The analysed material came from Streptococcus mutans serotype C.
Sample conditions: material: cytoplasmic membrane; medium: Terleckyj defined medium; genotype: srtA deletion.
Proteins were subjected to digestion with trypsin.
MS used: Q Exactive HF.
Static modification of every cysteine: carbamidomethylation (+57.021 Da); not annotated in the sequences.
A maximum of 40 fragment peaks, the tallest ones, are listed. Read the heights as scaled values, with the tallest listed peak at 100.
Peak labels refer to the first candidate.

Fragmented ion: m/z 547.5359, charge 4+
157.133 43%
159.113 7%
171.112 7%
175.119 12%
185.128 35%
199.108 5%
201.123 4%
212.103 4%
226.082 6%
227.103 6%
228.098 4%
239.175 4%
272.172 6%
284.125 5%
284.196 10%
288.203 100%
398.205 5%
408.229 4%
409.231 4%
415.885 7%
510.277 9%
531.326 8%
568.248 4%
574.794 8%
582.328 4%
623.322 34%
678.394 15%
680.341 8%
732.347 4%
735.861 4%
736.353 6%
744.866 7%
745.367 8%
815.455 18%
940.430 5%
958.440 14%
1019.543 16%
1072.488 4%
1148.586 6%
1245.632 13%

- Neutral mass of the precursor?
  2186.114 Da, i.e. (m/z − 1.00728) × 4.

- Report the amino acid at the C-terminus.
  Arginine, i.e. R.

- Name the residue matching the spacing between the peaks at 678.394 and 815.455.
  The spacing comes out at 137.061. That corresponds to histidine (H), residue mass 137.059.

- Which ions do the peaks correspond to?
  157.13 a2 | 171.11 int. VA | 175.12 y1 | 185.13 b2 | 199.11 int. PE-CO | 212.10 int. NP | 227.10 int. PE | 284.13 int. PEG | 284.20 b3 | 288.20 y2 | 408.23 y6^2+ | 415.89 y10^3+ | 510.28 y8^2+ | 531.33 y4 | 568.25 int. PEGFH | 574.79 y9^2+ | 582.33 b7-H2O | 623.32 y10^2+ | 678.39 y5 | 680.34 y11^2+ | 735.86 y12-H2O^2+ | 736.35 y12-NH3^2+ | 744.87 y12^2+ | 745.37 y12^2+ 13C | 815.46 y6 | 1019.54 y8 | 1148.59 y9 | 1245.63 y10

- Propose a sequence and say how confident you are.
  ALVAGTSVENPEGFHFKDLR
Conf.: 0.99
Close rivals: none in contention

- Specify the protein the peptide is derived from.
  2-isopropylmalate synthase (leuA, A0AAX1K392), residues 376 to 395.

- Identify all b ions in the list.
  b2 and b3.